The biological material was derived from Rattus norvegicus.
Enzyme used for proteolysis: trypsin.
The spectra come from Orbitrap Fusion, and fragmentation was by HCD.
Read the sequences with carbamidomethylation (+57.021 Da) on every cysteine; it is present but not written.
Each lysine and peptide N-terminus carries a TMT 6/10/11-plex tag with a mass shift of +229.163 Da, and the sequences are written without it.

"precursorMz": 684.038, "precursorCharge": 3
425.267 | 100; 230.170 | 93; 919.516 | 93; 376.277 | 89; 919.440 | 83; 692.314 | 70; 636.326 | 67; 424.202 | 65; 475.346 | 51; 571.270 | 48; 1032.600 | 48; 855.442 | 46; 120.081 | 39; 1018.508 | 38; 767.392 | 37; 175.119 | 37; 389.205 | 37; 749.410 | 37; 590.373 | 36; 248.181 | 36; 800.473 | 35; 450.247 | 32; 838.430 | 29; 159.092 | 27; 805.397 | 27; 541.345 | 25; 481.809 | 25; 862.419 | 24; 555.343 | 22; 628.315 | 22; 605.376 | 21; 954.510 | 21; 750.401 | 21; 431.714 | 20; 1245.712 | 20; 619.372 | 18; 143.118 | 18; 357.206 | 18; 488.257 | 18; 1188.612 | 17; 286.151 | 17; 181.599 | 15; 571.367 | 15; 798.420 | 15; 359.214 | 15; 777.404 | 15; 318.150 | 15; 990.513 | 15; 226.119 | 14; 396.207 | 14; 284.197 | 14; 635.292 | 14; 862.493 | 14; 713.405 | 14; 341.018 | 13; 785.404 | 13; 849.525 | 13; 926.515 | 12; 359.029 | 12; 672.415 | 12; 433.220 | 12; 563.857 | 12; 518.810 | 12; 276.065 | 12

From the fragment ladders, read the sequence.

The precursor at m/z 684.038 with charge 3+ has a neutral mass of 2049.092 Da.

The y-ion series, read from the C-terminus, with a start of 19.018 (water plus a proton):
y1 175.119: +156.101 = R
y3 450.247: +275.128 = a gap that may be F + Q (this step gives no order)
y4 636.326: +186.079 = W
y5 749.410: +113.084 = L/I
y6 862.493: +113.083 = L/I
y7 919.516: +57.023 = G
y8 1032.600: +113.084 = L/I
y ion 1245.712: +213.112 = a gap that may be G + R, or N + V (this step gives no order)
Beyond the last y ion, up to the whole peptide (MH+): 804.39 = a gap of unknown composition

In the b series, reading runs from the N-terminus and begins at a proton (1.007):
b1 359.214: +358.207 = E with the terminal +229.16
b2 488.257: +129.043 = E
b3 635.292: +147.035 = M(+15.99)
b4 692.314: +57.022 = G
b5 805.397: +113.083 = L/I
b6 862.419: +57.022 = G
b7 919.440: +57.021 = G
b8 1018.508: +99.068 = V
b10 1188.612: +170.104 = a gap that may be A + V, or G + L/I (this step gives no order)

These steps get as far as EEM[Oxidation]GLGGVLGLLW<275.128>R, leaving the gaps open. Each L may be isoleucine.

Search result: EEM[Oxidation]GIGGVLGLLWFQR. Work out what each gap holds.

FQ weighs 275.127, for the gap of 275.128.
The whole peptide comes to 2049.092 Da, against 2049.092 measured.

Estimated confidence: 0.99
Assigned peaks:
120.081,imm(F)
159.092,imm(W)
175.119,y(1)
230.170,tag ion
284.197,internal LGL
286.151,y(2)-NH3
318.150,internal M[Oxidation]GI
359.214,b(1)
433.220,y(3)-NH3
450.247,y(3)
488.257,b(2)
628.315,b(4)-CH4SO
635.292,b(3)
636.326,y(4)
692.314,b(4)
749.410,y(5)
777.404,a(5)
798.420,b(6)-CH4SO
805.397,b(5)
855.442,b(7)-CH4SO
862.419,b(6)
862.493,y(6)
919.440,b(7)
919.516,y(7)
954.510,b(8)-CH4SO
990.513,a(8)
1018.508,b(8)
1032.600,y(8)
1188.612,b(10)
1245.712,y(11)